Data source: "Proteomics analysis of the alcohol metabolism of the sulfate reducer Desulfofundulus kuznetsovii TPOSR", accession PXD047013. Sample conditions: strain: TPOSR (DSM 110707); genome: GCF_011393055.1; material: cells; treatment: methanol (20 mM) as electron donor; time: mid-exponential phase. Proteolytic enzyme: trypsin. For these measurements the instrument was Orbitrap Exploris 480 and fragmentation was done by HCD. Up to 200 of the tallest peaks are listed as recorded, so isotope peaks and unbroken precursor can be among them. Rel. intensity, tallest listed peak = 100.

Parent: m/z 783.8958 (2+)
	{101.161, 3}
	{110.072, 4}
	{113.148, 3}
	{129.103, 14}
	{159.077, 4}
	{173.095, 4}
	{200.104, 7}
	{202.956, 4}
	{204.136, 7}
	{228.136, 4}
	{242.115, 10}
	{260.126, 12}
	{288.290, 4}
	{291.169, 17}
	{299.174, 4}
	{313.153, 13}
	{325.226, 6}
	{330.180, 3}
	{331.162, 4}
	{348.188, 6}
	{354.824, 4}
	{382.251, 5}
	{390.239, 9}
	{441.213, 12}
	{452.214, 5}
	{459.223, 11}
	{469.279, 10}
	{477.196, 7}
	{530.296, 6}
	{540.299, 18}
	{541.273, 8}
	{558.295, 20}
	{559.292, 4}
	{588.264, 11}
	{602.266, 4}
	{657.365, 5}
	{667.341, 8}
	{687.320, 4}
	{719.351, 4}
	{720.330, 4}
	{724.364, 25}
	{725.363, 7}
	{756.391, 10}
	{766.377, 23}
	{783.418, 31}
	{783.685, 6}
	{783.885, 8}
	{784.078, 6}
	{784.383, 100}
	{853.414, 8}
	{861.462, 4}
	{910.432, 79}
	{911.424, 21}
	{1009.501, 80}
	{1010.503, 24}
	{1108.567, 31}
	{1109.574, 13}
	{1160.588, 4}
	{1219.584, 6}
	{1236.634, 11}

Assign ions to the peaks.
* 204.136 = y(2) +GK
* 291.169 = y(3) +S
* 390.239 = y(4) +V
* 667.341 = y(7) +GGY
* 724.364 = y(8) +G
* 853.414 = y(9) +E
* 910.432 = y(10) +G
* 1009.501 = y(11) +V
* 1108.567 = y(12) +V
* 1236.634 = y(13) +Q
* 159.077 = b(2) +TG
* 260.126 = b(3) +T
* 331.162 = b(4) +A
* 459.223 = b(5) +Q
* 558.295 = b(6) +V
* 657.365 = b(7) +V
* 129.103 = y(1)-18
* 1219.584 = y(13)-17
* 242.115 = b(3)-18
* 313.153 = b(4)-18
* 441.213 = b(5)-18
* 541.273 = b(6)-17
* 530.296 = a(6)
* 173.095 = int TA
* 200.104 = int AQ
* 228.136 = int QV
* 299.174 = int AQV
* 725.363 = y(8) isotope
* 1010.503 = y(11) isotope
* 1109.574 = y(12) isotope

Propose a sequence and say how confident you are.
TGTAQVVGEGGGYVSGK
Match probability: 0.99
Not ruled out: nothing close

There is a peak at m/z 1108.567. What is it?
m/z 1108.567 = y(12); the last 12 residues (VVGEGGGYVSGK), charge 1+.

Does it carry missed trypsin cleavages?
No missed cleavages.